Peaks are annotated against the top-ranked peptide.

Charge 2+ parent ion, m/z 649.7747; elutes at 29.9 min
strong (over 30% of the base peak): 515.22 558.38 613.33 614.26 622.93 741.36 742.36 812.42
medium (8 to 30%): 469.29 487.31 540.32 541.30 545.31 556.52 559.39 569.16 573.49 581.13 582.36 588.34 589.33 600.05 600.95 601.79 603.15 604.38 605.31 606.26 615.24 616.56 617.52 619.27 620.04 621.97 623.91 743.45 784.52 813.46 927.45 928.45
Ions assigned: 515.22 is y_3, 741.36 is y_5, 812.42 is y_6, 927.45 is y_7, 487.31 is b_5, 558.38 is b_6, 784.52 is b_8, 469.29 is b_5-H2O, 540.32 is b_6-H2O, 541.30 is b_6-NH3, 559.39 is b_6 isotope, 742.36 is y_5 isotope, 813.46 is y_6 isotope, 928.45 is y_7 isotope
Ranking:
#1 GSNLDAPEPY(ph)R 0.90
Modified residues: phosphorylation on Y10
Molecular formula: C52H80N15O22P
Theoretical neutral mass: 1297.5340 Da
Share of listed intensity explained: 45%
Cleavages seen: 4 of 10
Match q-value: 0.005
From protein: DNA (cytosine-5)-methyltransferase 1 (DNMT1, P26358)
Organism: Homo sapiens

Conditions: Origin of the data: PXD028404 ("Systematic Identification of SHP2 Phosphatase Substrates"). The sample is from Homo sapiens. Recorded for this sample: strain: HEK293 SHP2 knockout; material: cells; genotype: wild-type SHP2; treatment: EGF; extract: global, PT66 phosphotyrosine antibody and PolyMAC enrichment. The digest was prepared with trypsin. Spectra were recorded on LTQ Orbitrap Velos using CID fragmentation. Fragment tolerance: 0.5 m/z.